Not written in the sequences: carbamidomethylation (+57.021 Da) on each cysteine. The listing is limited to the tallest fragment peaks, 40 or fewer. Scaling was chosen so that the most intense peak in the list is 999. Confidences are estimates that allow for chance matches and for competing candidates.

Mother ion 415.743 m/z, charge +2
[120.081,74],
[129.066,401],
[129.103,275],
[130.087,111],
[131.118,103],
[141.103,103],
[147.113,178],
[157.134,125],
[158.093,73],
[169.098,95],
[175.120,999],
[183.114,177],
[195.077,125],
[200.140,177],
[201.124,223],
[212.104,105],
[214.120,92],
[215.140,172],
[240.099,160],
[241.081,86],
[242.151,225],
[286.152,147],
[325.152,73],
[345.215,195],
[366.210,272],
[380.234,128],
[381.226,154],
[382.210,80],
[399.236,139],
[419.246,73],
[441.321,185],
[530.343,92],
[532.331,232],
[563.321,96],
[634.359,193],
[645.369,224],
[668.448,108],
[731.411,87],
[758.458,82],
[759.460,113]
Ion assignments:
ion	m/z
y1	147.113
y3	345.215
y5	563.321
y6	634.359
y7	731.411
y7²⁺	366.210
y1-H2O	129.103
y1-NH3	130.087
imm(F)	120.081
Putative peptide: VPAAFPTK (confident)
Modified residues: none; Calculated monoisotopic mass: 829.4698 Da; Explained intensity: 22%; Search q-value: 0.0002; Source protein: Protein FAM83H (FAM83H, Q6ZRV2); Protein positions: 632-639; Organism: Homo sapiens; Neutral mass: 829.471 Da; Order not shown by the fragments: A4-F5, P6-T7

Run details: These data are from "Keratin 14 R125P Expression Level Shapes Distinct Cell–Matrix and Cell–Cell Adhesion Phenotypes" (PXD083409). The sample was prepared from Homo sapiens. Experimental condition: material: integrin adhesion complexes from keratinocytes; time: 72 h culture; extract: DTBP-crosslinked integrin adhesion complex isolation, in-gel trypsin digestion. The enzyme used for digestion was trypsin. Mass spectrometer: Q Exactive HF.